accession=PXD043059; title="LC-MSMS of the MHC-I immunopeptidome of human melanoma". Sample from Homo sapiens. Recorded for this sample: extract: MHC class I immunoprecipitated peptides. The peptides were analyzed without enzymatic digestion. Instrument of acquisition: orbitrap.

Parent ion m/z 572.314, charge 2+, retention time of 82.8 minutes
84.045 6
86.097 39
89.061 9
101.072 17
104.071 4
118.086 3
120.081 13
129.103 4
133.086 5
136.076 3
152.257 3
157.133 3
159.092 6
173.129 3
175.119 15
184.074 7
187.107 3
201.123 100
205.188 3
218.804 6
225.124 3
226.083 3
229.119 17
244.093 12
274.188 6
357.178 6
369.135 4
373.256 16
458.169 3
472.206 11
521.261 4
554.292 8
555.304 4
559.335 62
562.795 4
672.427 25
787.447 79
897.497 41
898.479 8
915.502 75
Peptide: DIQDIWVVR (99%)
Modified residues: none
Chemical formula: C52H82N14O15
Calculated monoisotopic mass: 1142.6084 Da
Explained intensity: 80%
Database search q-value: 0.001
Protein match: RNA-binding protein 45 (RBM45, Q8IUH3)
Location: 50-58
Precursor neutral mass: 1142.613 Da
Order not fixed by the main ion series: D1-I2
Peak assignments: 175.119 = y1, 274.188 = y2, 373.256 = y3, 559.335 = y4, 787.447 = y6, 915.502 = y7, 229.119 = b2, 357.178 = b3, 472.206 = b4, 897.497 = y7-H2O, 898.479 = y7-NH3, 201.123 = a2, 244.093 = int QD, 84.045 = immonium Q-NH3, 86.097 = immonium L/I, 101.072 = immonium Q, 159.092 = immonium W